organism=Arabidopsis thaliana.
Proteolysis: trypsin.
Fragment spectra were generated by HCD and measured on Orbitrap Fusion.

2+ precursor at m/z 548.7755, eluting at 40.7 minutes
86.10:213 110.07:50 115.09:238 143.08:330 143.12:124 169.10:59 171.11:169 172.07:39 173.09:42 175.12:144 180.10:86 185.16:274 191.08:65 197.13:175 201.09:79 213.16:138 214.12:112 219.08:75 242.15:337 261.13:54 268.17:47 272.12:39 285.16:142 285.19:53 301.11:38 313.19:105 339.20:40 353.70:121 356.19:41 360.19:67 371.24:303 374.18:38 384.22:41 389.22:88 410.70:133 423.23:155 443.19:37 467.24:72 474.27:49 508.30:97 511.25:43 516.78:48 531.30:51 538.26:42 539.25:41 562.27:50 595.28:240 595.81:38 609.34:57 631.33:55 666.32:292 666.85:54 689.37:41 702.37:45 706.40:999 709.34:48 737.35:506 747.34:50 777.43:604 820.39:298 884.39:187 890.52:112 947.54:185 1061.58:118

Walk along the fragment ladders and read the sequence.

Converting the precursor at m/z 548.7755 (2+) to neutral mass gives 1095.536 Da.

y series, read from the C-terminus, beginning at water plus a proton (19.018):
y1 175.12: +156.10 = R
y3 423.23: +248.11 = a gap, perhaps F + T
y4 538.26: +115.03 = D
y5 595.28: +57.02 = G
y6 666.32: +71.04 = A
y7 737.35: +71.03 = A
y8 884.39: +147.04 = M(+15.99)
The whole peptide (MH+) lies 212.15 above the last y ion, matching a gap, perhaps L/I + V

For the b series, read from the N-terminus and start from a proton (1.007):
b2 213.16: +212.15 = a gap, perhaps L/I + V
b3 360.19: +147.03 = M(+15.99)

What the steps support is <212.15>M[+15.9949]AAGD<248.11>R; they leave the rest open.

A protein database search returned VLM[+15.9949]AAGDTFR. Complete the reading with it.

212.15 = VL (calculated 212.152)
248.11 = TF (calculated 248.116)
Calculated mass 1095.538 Da; observed 1095.536 Da.

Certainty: 99%
Ion assignments:
86.10,Imm-L/I
175.12,y1
185.16,a2
213.16,b2
360.19,b3
423.23,y3
516.78,precursor-CH4SO++
538.26,y4
595.28,y5
666.32,y6
737.35,y7
820.39,y8-CH4SO
884.39,y8
Looks chimeric with: AAVAAAENGLAPTHPVR, 3+, precursor 548.96. Ions: b2 143.08, b3 242.15, b4 313.19, y3 371.24, b5 384.22, y4 508.30, y5 609.34, y6 706.40, y7 777.43, y8 890.52, y9 947.54, y10 1061.58